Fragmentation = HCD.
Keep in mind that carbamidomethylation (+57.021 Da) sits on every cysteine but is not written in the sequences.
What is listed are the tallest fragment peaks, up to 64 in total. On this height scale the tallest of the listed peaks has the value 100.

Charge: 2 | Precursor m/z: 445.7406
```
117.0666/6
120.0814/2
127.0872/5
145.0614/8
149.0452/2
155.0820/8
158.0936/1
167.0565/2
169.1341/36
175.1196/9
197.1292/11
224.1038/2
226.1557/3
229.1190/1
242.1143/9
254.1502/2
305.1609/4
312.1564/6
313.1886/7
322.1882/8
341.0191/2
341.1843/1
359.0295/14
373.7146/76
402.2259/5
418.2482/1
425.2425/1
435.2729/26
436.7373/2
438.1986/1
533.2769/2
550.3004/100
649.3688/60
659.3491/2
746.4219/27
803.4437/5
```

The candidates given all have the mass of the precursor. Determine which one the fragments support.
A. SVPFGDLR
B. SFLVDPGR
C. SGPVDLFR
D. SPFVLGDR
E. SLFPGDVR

Choice C (SGPVDLFR). Per candidate, the matched b and y ions number 3 for A, 4 for B, 12 for C, 3 for D and 3 for E.

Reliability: high
Assignments: 117.0666 is a_2, 120.0814 is Imm-F, 127.0872 is internal GP-CO, 145.0614 is b_2, 155.0820 is internal GP, 158.0936 is y_1-NH3, 169.1341 is internal PV-CO, 175.1196 is y_1, 197.1292 is internal PV, 224.1038 is b_3-H2O, 229.1190 is internal DL, 242.1143 is b_3, 254.1502 is internal GPV, 305.1609 is y_2-NH3, 312.1564 is internal PVD, 313.1886 is a_4, 322.1882 is y_2, 341.1843 is b_4, 373.7146 is y_6^2, 402.2259 is y_7^2, 418.2482 is y_3-NH3, 425.2425 is internal PVDL, 435.2729 is y_3, 436.7373 is precursor-H2O^2, 438.1986 is b_5-H2O, 533.2769 is y_4-NH3, 550.3004 is y_4, 649.3688 is y_5, 746.4219 is y_6, 803.4437 is y_7